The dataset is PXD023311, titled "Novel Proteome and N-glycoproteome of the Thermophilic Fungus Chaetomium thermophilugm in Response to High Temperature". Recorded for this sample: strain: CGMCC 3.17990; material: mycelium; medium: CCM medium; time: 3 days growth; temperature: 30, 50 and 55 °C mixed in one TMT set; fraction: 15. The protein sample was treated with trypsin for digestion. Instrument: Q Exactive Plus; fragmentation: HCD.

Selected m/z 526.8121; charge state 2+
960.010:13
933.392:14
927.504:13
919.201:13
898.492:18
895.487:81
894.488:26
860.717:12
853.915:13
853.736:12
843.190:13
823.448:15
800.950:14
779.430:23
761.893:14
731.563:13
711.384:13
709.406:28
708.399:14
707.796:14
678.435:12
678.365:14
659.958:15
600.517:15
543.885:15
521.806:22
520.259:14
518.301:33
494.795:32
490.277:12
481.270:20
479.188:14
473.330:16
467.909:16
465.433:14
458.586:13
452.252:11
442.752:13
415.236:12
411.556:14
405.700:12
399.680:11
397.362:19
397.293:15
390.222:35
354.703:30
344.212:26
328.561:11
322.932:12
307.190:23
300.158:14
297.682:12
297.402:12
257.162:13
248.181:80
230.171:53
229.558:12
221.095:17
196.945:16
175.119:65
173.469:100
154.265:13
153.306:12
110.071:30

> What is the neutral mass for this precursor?
From (m/z − 1.00728) × 2 we get 1051.610 Da.

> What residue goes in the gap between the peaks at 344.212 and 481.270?
Between the peaks lies a gap of 137.058, matching histidine (H), for which the residue mass is 137.059.

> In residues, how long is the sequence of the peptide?
7 residues.

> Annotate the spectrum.
175.119: y(1), 709.406: y(6), 344.212: b(1), 481.270: b(2), 708.399: b(4), 354.703: b(4)^2+, 779.430: b(5), 390.222: b(5)^2+, 257.162: y(2)-NH3, 518.301: prec-NH3^2+, 110.071: Imm-H, 230.171: tag ion

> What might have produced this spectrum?
(+229.16)-NHLNAVR, 90%

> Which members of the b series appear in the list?
b1, b2, b4 and b5.

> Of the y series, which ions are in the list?
y1 and y6.

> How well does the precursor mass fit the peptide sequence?
The mass error is +0.6 ppm, as the calculated m/z is 526.8118.

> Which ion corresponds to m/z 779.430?
The peak at m/z 779.430 comes from b(5), that is, the first 5 residues (NHLNA), charge 1+.